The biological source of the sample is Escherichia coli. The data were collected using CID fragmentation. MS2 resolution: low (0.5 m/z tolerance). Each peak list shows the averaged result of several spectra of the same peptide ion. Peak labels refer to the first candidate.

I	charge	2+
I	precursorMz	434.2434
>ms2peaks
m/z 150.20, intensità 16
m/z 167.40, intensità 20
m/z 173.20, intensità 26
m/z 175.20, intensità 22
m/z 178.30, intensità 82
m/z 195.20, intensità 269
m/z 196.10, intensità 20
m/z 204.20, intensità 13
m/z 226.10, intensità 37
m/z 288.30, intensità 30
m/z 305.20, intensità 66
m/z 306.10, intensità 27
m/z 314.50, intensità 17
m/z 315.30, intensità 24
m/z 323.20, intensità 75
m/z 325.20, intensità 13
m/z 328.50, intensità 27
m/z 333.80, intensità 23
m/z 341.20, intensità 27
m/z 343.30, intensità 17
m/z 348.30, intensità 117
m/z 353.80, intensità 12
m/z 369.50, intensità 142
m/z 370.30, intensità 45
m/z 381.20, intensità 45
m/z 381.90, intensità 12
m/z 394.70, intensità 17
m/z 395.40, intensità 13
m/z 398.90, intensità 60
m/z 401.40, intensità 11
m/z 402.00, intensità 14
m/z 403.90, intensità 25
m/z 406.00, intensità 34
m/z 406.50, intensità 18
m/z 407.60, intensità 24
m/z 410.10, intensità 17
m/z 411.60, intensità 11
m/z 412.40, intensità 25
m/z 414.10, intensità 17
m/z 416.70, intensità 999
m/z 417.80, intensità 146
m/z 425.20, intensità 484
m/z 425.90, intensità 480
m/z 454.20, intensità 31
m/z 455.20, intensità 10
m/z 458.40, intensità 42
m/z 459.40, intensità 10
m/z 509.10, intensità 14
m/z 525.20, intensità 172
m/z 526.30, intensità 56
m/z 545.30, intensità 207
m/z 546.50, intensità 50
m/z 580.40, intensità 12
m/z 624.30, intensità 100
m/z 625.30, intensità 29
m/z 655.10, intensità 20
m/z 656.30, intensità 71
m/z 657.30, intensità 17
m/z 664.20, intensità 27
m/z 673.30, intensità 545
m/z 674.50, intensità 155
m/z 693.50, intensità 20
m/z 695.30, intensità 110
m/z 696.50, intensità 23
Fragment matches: {"y(1) +R": 175.20, "y(2) +I": 288.30, "y(4) +GI": 458.40, "y(5) +S": 545.30, "y(6) +Q": 673.30, "b(2) +GH": 195.20, "b(3) +Q": 323.20, "b(7)": 693.50, "b(3)-H2O": 305.20, "precursor-H2O(2+)": 425.20, "y(4) 13C": 459.40}
Proposed peptides:
1. GHQSGIIR - 0.99
Molecular formula: C36H62N14O11
Matched intensity: 33%
Protein: Transcriptional regulator LsrR (lsrR, P76141)
Protein's organism: Escherichia coli
Order not shown by the fragments: G1-H2, G5-I6